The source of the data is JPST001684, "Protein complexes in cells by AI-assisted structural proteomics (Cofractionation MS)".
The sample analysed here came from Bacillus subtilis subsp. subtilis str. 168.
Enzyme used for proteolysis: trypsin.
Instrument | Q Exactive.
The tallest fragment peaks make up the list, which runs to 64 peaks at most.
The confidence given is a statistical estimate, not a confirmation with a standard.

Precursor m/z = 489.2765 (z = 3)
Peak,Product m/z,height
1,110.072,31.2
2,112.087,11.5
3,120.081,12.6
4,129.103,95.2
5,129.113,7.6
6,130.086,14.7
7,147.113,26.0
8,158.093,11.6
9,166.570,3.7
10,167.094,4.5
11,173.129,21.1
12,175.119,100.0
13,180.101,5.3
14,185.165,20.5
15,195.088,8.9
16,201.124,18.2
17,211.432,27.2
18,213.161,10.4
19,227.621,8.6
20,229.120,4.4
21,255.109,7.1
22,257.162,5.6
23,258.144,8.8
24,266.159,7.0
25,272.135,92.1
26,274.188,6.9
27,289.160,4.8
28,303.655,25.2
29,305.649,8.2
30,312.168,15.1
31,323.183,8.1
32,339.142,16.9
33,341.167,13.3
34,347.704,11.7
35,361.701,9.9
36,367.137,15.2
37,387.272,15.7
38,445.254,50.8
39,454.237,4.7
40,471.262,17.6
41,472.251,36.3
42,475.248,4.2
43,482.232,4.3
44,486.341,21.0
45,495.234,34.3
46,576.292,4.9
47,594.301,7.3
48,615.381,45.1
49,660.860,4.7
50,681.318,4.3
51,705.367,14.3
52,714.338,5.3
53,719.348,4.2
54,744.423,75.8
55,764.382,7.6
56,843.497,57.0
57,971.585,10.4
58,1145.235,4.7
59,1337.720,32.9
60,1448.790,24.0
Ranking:
- KGDGHKVEEVLVR: 99%
Modifications: none | Theoretical neutral mass: 1464.8049 Da | Precursor error: +1.9 ppm | Matched intensity: 53% | Bonds covered: 9 of 12 | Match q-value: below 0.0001 | Protein's organism: Bacillus subtilis | Measured neutral mass: 1464.808 Da | Stretches of unproven order: G2-H5
What each peak is: 110.07 -> H immonium; 112.09 -> R-NH3 immonium; 129.11 -> R immonium; 158.09 -> y1-NH3; 167.09 -> GH-CO internal; 175.12 -> y1; 185.17 -> VL-CO internal; 195.09 -> GH internal; 201.12 -> VE-CO internal; 213.16 -> VL internal; 229.12 -> VE internal; 257.16 -> y2-NH3; 274.19 -> y2; 303.66 -> b6-NH3(2+); 312.17 -> b6(2+); 323.18 -> GHK internal; 361.70 -> b7(2+); 367.14 -> GDGH internal; 387.27 -> y3; 482.23 -> b9-NH3(2+); 486.34 -> y4; 495.23 -> b5; 615.38 -> y5; 705.37 -> b7-NH3; 744.42 -> y6; 843.50 -> y7; 971.59 -> y8; 1337.72 -> y12